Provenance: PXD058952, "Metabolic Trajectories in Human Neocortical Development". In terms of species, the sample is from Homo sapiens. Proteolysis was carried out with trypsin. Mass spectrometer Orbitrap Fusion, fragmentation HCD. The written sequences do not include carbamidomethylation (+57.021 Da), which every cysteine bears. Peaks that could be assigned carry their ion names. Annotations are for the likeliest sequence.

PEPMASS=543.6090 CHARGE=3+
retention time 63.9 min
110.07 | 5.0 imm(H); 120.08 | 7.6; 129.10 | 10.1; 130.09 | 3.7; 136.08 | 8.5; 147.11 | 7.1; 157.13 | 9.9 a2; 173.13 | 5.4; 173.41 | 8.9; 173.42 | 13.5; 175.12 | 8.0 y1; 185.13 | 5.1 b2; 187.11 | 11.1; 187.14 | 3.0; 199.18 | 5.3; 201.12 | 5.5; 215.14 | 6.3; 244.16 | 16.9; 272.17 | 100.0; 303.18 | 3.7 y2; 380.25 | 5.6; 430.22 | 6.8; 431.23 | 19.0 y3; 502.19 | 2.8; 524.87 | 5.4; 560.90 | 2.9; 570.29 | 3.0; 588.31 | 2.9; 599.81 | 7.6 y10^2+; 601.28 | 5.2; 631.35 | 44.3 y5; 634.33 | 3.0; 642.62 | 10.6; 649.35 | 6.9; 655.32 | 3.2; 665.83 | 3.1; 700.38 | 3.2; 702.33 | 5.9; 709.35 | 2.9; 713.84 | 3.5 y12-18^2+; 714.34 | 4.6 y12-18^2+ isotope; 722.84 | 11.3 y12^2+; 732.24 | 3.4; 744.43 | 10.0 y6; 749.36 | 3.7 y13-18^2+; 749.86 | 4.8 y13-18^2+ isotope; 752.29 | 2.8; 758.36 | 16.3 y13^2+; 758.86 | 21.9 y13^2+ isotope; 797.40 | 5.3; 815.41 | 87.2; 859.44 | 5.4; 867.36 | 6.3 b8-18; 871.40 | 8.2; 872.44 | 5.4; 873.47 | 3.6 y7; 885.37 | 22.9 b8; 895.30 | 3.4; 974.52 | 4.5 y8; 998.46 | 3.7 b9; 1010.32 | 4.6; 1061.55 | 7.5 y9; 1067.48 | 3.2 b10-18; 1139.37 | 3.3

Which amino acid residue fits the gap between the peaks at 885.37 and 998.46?
The observed gap, 113.09, agrees with the residue mass of leucine or isoleucine (L/I), 113.08.

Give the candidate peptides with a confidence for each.
LADMHSTEISLQQR
How sure: secure
Not ruled out: -

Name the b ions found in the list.
b2, b8 and b9.